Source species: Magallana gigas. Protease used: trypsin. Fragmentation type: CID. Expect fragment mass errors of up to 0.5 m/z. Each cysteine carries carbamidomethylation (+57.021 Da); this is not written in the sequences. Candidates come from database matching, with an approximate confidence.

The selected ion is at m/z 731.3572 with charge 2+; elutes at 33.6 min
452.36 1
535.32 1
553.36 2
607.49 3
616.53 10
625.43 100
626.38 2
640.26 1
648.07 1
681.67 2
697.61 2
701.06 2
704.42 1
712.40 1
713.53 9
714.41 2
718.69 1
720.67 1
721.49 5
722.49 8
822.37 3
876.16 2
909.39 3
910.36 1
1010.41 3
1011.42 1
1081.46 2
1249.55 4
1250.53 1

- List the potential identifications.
  VLPAATSTGEEDSGK
Certainty: 99%

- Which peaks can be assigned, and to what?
  625.43 -> y13^2, 616.53 -> y13-18^2, 713.53 -> a8, 722.49 -> parent-18^2, 721.49 -> y7, 1249.55 -> y13, 1010.41 -> y10, 822.37 -> y8, 1011.42 -> y10 13C, 1250.53 -> y13 13C

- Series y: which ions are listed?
  y7, y8, y10 and y13.